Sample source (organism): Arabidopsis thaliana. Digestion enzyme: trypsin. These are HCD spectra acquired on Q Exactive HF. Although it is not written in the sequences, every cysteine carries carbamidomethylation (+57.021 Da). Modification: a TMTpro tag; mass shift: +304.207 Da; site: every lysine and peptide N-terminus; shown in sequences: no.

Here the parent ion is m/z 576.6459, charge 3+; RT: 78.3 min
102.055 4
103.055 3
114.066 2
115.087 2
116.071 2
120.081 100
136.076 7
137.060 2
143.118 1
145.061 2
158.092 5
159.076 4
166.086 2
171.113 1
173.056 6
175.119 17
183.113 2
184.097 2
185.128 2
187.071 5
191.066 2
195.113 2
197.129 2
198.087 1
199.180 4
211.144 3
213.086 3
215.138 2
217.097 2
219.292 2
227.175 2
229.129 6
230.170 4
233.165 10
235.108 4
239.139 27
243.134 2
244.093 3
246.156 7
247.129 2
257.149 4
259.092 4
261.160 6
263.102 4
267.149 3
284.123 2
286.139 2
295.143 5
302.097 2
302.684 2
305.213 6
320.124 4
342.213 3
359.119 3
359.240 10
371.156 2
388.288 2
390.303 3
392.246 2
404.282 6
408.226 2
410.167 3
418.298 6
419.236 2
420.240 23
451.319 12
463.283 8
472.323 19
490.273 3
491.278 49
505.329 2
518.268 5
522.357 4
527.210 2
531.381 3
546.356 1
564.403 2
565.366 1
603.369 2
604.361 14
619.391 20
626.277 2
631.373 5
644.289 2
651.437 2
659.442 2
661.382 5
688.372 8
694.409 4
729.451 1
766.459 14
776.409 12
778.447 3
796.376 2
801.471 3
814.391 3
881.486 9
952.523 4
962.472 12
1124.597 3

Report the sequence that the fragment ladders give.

The precursor m/z of 576.6459 at charge 3+ translates to a neutral mass of 1726.916 Da.

y ions, from the C-terminus, starting at water plus a proton (19.018):
y1 175.119: +156.101 = R
y2 246.156: +71.037 = A
y3 359.240: +113.084 = L/I
y4 472.323: +113.083 = L/I
y5 619.391: +147.068 = F
y6 766.459: +147.068 = F
y7 881.486: +115.027 = D
y8 952.523: +71.037 = A
Intact peptide (MH+) less the final y ion: 775.40 = an open gap

b series, read from the N-terminus, beginning at a proton (1.007):
b1 420.240: +419.233 = D with the terminal +304.21
b2 491.278: +71.038 = A
b3 604.361: +113.083 = L/I
b4 661.382: +57.021 = G
b5 776.409: +115.027 = D
b 962.472: +186.063 = a mass that would fit W, or A + D, or E + G

Answer: the peptide is DAIGDADFFLIAR, with calculated mass 1726.921 Da. These steps cannot tell L from I.

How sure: confident
What each peak is: 120.081 is imm F | 143.118 is int IG-CO | 145.061 is int GD-CO | 158.092 is y_1-NH3 | 159.076 is int DA-CO | 171.113 is int IG | 173.056 is int GD | 175.119 is y_1 | 185.128 is int AI | 187.071 is int DA | 199.180 is int LI-CO | 227.175 is int LI | 229.129 is y_2-NH3 | 233.165 is int FL-CO | 235.108 is int DF-CO | 244.093 is int GDA | 246.156 is y_2 | 261.160 is int FL | 263.102 is int DF | 267.149 is int FF-CO | 286.139 is int IGD | 295.143 is int FF | 302.097 is int DAD | 305.213 is tag ion | 342.213 is y_3-NH3 | 359.119 is int GDAD | 359.240 is y_3 | 392.246 is a_1 | 408.226 is int FFL | 410.167 is int DFF | 420.240 is b_1 | 463.283 is a_2 | 472.323 is y_4 | 491.278 is b_2 | 604.361 is b_3 | 619.391 is y_5 | 661.382 is b_4 | 766.459 is y_6 | 776.409 is b_5 | 881.486 is y_7 | 952.523 is y_8 | 962.472 is b_7